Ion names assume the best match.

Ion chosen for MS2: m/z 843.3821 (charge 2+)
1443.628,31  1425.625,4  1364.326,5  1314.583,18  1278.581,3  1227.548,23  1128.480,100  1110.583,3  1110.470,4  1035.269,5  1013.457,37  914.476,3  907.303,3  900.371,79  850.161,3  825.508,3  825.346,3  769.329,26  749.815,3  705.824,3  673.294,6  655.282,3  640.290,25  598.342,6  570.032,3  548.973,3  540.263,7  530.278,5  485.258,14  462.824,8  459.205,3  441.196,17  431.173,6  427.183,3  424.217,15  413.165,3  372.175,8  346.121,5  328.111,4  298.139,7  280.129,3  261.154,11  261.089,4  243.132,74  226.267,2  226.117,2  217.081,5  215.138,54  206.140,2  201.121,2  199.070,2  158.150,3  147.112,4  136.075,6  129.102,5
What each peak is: y1-H2O 129.102 | immonium Y 136.075 | y1 147.112 | internal-ES-H2O 199.070 | a2 215.138 | internal-ES 217.081 | b2 243.132 | internal-ME 261.089 | y2 261.154 | internal-EES-H2O 328.111 | internal-EES 346.121 | b3 372.175 | y3 424.217 | internal-ESVD 431.173 | b4-H2O 441.196 | b4 459.205 | b5-H2O 540.263 | y5 640.290 | b6-H2O 655.282 | b6 673.294 | y6 769.329 | y7 900.371 | y8 1013.457 | y9-H2O 1110.470 | y9 1128.480 | y10 1227.548 | y11 1314.583 | y12 1443.628
Sequence: LEESVDIMESEYNK
Confidence in the match: 0.99
Modified residues: none
Molecular formula: C71H112N16O29S
Calculated monoisotopic mass: 1684.7502 Da
Precursor error: -0.3 ppm
Explained intensity: 85%
Backbone bonds with an ion: 11 of 13
Observed mass: 1684.750 Da
Order not shown by the fragments: L1-E2, S10-E11

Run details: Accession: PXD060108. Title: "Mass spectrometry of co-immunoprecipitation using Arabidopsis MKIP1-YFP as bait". Biological source: Arabidopsis thaliana. Co-immunoprecipitation with anti-YFP beads coupled to shotgun proteomics was used to identify proteins bound to the plastid protein MKIP1 in Arabidopsis lines expressing MKIP1-YFP, with untransformed wild-type (Col-0) plants as controls. Three independent experiments with multiple replicate plants were analysed separately. Sample details: strain: Col-0; extract: anti-YFP co-immunoprecipitate. Cleavage enzyme: trypsin. Note that the instrument was Q Exactive. Fragment peaks have been charge-reduced to 1+ wherever their charge could be determined.